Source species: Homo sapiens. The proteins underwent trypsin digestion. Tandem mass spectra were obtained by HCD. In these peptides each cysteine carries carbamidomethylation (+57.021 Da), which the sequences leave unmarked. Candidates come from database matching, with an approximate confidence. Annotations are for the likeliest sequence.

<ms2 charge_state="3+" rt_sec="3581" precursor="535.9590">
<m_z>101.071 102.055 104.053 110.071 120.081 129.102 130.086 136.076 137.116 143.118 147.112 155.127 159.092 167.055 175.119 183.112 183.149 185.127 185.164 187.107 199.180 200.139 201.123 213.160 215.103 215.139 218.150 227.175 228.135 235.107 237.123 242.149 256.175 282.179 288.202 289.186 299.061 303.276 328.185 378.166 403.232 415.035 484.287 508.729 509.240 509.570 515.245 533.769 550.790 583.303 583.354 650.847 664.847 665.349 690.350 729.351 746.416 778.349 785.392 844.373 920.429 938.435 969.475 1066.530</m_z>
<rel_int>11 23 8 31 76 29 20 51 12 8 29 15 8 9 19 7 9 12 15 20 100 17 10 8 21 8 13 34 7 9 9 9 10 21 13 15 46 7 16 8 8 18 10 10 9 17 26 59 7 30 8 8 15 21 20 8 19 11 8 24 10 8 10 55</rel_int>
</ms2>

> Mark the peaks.
immonium F (120.081), y1-H2O (129.102), y1-NH3 (130.086), y1 (147.112), a2 (199.180), y2-H2O (200.139), y2-NH3 (201.123), y2 (218.150), b2 (227.175), y3 (289.186), internal-LVD (328.185), y9²⁺ (533.769), y10²⁺ (583.303), y12²⁺ (690.350), internal-PFDRFD (778.349), y8 (969.475), y9 (1066.530)

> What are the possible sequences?
ILVDVPFDRFDAAK
Probability correct: 99%

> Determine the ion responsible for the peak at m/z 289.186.
The identity of the m/z 289.186 peak is y3: the last 3 residues (AAK), charge 1+.

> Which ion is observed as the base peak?
The signal at m/z 199.180 is annotated a2: the first 2 residues (IL), charge 1+, minus CO.

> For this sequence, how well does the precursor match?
-0.7 ppm, based on a calculated m/z of 535.9594.